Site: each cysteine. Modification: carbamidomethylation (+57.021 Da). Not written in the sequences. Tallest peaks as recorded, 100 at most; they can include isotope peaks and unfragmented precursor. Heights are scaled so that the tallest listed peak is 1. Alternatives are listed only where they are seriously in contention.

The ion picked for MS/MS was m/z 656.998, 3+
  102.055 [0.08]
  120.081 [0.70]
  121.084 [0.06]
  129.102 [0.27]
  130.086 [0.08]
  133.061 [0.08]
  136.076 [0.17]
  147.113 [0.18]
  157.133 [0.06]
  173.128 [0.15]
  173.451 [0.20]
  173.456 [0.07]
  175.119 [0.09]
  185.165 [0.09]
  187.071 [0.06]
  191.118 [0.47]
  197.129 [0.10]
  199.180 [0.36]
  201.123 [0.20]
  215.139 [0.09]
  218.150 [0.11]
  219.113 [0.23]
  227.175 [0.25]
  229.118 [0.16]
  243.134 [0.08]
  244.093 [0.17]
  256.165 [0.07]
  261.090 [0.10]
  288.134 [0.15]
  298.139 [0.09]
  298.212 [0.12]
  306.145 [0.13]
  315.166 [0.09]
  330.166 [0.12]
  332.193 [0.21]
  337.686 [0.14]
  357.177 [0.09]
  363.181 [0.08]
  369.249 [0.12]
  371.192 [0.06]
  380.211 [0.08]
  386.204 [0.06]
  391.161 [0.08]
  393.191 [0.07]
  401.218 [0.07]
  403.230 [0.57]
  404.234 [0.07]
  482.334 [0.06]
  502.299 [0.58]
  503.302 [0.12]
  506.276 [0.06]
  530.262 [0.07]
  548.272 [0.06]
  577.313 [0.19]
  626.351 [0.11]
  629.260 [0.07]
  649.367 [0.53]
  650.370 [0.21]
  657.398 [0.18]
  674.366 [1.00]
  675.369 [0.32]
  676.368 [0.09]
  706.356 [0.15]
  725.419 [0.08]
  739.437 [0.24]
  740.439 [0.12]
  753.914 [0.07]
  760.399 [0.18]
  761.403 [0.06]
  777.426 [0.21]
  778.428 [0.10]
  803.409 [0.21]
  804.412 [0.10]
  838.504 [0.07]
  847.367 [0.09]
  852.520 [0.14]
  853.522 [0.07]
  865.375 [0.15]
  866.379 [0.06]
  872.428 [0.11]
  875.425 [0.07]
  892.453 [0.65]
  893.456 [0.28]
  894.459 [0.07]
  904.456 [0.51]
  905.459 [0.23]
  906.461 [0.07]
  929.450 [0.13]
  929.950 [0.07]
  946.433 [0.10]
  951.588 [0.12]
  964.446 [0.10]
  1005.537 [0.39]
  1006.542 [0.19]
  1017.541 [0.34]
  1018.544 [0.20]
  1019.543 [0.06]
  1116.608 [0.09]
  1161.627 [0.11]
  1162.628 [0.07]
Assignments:
102.055: Imm-E
120.081: Imm-F
121.084: Imm-F isotope
129.102: y1-H2O
130.086: y1-NH3
147.113: y1
187.071: internal EG
191.118: a2
201.123: y2-NH3
215.139: internal IE-CO
218.150: y2
219.113: b2
229.118: internal ID
243.134: internal IE
244.093: internal DQ
261.090: internal EM
288.134: b3-H2O
306.145: b3
315.166: y3-NH3
330.166: internal SIE
332.193: y3
357.177: internal IDQ
386.204: y4-NH3
391.161: internal DQF
401.218: b4-H2O
403.230: y4
404.234: y4 isotope
502.299: y5
503.302: y5 isotope
530.262: b5-H2O
548.272: b5
649.367: y6
650.370: y6 isotope
760.399: y7-NH3
761.403: y7-NH3 isotope
777.426: y7
778.428: y7 isotope
847.367: b8-H2O
865.375: b8
866.379: b8 isotope
875.425: y8-NH3
892.453: y8
893.456: y8 isotope
894.459: y8 2nd isotope
946.433: b9-H2O
964.446: b9
1005.537: y9
1006.542: y9 isotope
1161.627: y11
1162.628: y11 isotope
Putative peptide: AFSIEMEGVIDQFVANAK
Probability: 99%
Mods: none; Calculated monoisotopic mass: 1967.9663 Da; Bond coverage: 14 of 17; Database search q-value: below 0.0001; Protein's organism: Sulfurospirillum multivorans; Measured neutral mass: 1967.972 Da
Probably mixed in: LLAALGAELVLTEPTLGMR/3 at m/z 656.71, with y1 175.119, b2 227.175, b3 298.212, y3 363.181, b4 369.249, b5 482.334, y5 577.313, y6 674.366, b8 739.437, y7 803.409, b9 852.520, y8 904.456, b10 951.588, y9 1017.541, y10 1116.608

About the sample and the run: The study covers Sulfurospirillum multivorans and Sulfurospirillum cavolei NBRC 109482. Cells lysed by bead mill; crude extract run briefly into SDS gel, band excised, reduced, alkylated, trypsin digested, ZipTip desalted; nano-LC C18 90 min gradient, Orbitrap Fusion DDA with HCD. Sample conditions: material: cells; extract: crude extract, short SDS gel cleanup. For digestion, trypsin was used. The instrument in this experiment was Orbitrap Fusion; ions were fragmented by HCD.